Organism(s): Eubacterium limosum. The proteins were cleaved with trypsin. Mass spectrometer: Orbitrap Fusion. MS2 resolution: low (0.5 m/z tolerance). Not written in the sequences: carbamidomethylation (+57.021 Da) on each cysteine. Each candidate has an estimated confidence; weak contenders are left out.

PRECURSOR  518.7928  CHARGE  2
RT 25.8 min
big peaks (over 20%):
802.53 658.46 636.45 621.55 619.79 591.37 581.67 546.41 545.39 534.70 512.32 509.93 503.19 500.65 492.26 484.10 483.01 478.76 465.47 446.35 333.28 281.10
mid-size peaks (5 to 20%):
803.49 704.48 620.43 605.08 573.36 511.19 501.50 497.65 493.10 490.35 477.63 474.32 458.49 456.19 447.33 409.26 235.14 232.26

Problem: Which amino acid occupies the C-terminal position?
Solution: R = arginine.

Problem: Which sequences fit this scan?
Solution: FSGSLVITGR, 99%

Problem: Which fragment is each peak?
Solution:
232.26 → y2 +GR
333.28 → y3 +T
446.35 → y4 +I
545.39 → y5 +V
658.46 → y6 +L
802.53 → y8 +GS
235.14 → b2 +FS
492.26 → b5 +GSL
591.37 → b6 +V
704.48 → b7 +I
474.32 → b5-H2O
573.36 → b6-H2O
509.93 → p-H2O++
447.33 → y4 13C
493.10 → b5 13C
546.41 → y5 13C
803.49 → y8 13C

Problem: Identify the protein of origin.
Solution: BMC domain-containing protein (PTZ04_10960, A0ABT5UQT8), residues 79 to 88 (not unique: other genes encoding it, 1).

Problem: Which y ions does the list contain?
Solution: y2, y3, y4, y5, y6 and y8.

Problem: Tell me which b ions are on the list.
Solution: b2, b5, b6 and b7.

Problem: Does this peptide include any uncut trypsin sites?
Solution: None were missed.